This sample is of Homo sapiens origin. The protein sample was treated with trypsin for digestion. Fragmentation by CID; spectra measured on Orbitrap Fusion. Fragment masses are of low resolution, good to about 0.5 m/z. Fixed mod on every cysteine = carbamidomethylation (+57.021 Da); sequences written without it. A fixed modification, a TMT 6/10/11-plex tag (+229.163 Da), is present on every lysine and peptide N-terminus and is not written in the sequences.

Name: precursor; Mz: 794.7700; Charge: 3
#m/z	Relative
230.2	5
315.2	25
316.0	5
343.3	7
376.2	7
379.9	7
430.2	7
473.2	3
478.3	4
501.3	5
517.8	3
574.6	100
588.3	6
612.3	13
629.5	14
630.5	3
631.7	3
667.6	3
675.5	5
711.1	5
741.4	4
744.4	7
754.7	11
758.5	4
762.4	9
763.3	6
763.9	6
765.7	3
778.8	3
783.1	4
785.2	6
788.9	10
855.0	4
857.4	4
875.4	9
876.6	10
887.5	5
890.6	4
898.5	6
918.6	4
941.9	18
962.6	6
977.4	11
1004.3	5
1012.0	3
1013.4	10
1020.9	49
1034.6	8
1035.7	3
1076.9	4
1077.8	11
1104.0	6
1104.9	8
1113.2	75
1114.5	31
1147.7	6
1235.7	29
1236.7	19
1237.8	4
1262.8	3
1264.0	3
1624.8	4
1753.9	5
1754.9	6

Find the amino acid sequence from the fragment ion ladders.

For precursor m/z 794.7700 and charge 3+: neutral mass 2381.288 Da.

y series from the C-terminal end, starting value H2O + H+ (19.018):
y1 376.2: +357.2 = K(+229.16)
y3 629.5: +253.3 = a gap that could be P + R
y4 758.5: +129.0 = E
y5 887.5: +129.0 = E
y6 1034.6: +147.1 = F
y7 1147.7: +113.1 = L/I
y8 1262.8: +115.1 = D
Intact peptide (MH+) less the final y ion: 1119.5 = a gap (residues unknown)

b-ion series, N-terminus onward, starting at 1.007 (a proton):
b1 343.3: +342.3 = L/I with the terminal +229.16
b2 430.2: +86.9 = S
b3 501.3: +71.1 = A
b4 588.3: +87.0 = S
b5 675.5: +87.2 = S
b6 762.4: +86.9 = S
b7 875.4: +113.0 = L/I
b8 962.6: +87.2 = S
b(n) 1235.7: +273.1 = a gap that could be C(+57.02) + L/I, or S + W
b(n) 1624.8: +389.1 = a gap (residues unknown)
b(n) 1753.9: +129.1 = E
Mass difference, last b ion to MH+ minus H2O: 610.4 = a gap (residues unknown)

Across the two ladders, b 962.6 to the complement of y 1262.8: 157.9 = a gap that could be A + S, or G + T

Reading, N- to C-terminus: LSASSSLS[gap 157.9]DLFEE[gap 253.3]K (unresolved stretches are given as masses). Leu and Ile weigh the same, so both are written L.

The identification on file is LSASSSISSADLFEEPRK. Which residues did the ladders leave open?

The gap of 157.9 is SA, calculated 158.069.
The gap of 253.3 is PR, calculated 253.154.
Calculated mass 2381.284 Da; observed 2381.288 Da.

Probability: 0.99
Peak annotations:
mz,ion
315.2,a1 or y3^2+
343.3,b1
376.2,y1
379.9,y4^2+
430.2,b2
501.3,b3
517.8,y6^2+
574.6,y7^2+
588.3,b4
612.3,y3-NH3
629.5,y3
630.5,y3 M+1
667.6,y9^2+
675.5,b5
711.1,y10^2+
741.4,y4-NH3
744.4,b6-H2O
754.7,y11^2+
758.5,y4
762.4,b6
788.9,precursor-H2O^3+
875.4,b7
887.5,y5
941.9,y15^2+
962.6,b8
977.4,y16^2+
1004.3,b17^2+
1020.9,y17^2+
1034.6,y6
1035.7,y6 M+1
1147.7,y7
1235.7,b11
1236.7,b11 M+1
1262.8,y8
1624.8,b14
1753.9,b15
1754.9,b15 M+1